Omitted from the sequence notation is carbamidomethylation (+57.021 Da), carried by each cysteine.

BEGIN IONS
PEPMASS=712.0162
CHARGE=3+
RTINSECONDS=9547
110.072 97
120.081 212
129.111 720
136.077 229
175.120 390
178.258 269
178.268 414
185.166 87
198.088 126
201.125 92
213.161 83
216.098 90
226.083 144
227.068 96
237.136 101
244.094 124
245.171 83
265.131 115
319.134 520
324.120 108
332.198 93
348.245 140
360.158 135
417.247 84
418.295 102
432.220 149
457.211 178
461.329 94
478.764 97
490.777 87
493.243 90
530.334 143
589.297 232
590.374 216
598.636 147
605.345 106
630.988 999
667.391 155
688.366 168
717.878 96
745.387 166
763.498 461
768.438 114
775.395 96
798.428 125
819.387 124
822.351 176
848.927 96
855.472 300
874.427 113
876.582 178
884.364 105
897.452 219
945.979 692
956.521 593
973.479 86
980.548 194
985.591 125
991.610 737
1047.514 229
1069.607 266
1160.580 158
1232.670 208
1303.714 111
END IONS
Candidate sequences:
1. QDPPFDMAYITSTHLLER - secure, 99%
Precursor error: +3.1 ppm
Bonds covered: 15 of 17
Source protein: Glutathione synthetase (gshB, Q2KDE2)
Position in protein: 90-107
Species: Rhizobium etli
Measured neutral mass: 2133.027 Da
Stretches of unproven order: Q1-D2, L16-E17
Assigned peaks: 175.120: y(1), 417.247: y(3), 530.334: y(4), 667.391: y(5), 768.438: y(6), 855.472: y(7), 956.521: y(8), 478.764: y(8)++, 1069.607: y(9), 1232.670: y(10), 1303.714: y(11), 717.878: y(12)++, 775.395: y(13)++, 848.927: y(14)++, 897.452: y(15)++, 598.636: y(15)+++, 945.979: y(16)++, 630.988: y(16)+++, 244.094: b(2), 226.083: b(2)-H2O, 227.068: b(2)-NH3, 324.120: b(3)-NH3, 884.364: b(8)-H2O, 216.098: a(2), 360.158: internal PFD, 457.211: internal DPPF, 110.072: H immonium, 120.081: F immonium, 136.077: Y immonium

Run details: The analysed material came from Rhizobium etli CFN 42. The protein sample was treated with trypsin for digestion. Run on LTQ, fragmented with HCD.